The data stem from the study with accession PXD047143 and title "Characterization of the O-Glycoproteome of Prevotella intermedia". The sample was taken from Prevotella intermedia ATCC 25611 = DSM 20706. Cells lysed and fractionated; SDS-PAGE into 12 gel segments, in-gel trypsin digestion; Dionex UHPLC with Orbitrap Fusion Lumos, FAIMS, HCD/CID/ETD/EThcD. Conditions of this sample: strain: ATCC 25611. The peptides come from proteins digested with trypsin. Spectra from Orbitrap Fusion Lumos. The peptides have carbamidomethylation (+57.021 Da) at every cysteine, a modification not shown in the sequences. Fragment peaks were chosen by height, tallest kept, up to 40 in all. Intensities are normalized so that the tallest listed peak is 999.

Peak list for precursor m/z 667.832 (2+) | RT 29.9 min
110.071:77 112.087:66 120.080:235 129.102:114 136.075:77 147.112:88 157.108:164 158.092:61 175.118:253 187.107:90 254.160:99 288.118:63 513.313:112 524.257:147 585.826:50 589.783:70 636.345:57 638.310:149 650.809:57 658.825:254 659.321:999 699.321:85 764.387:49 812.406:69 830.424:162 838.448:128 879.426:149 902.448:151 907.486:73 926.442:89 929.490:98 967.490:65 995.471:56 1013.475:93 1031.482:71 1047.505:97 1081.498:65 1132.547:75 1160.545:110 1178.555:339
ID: RPW[Oxidation]GGELNSFR (fairly confident)
Mods: oxidation on W3
Calculated monoisotopic mass: 1333.6527 Da
Bond coverage: 8 of 10
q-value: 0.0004
Observed mass: 1333.649 Da
Explained peaks:
112.087: Imm-R-NH3
120.080: Imm-F
157.108: y1-H2O
158.092: y1-NH3
175.118: y1
254.160: b2
589.783: y10^2
636.345: y5
658.825: prec-H2O^2
659.321: prec-NH3^2
699.321: b6
812.406: b7
879.426: y8
926.442: b8
995.471: b9-H2O
1013.475: b9
1081.498: y9
1132.547: a10
1160.545: b10
1178.555: y10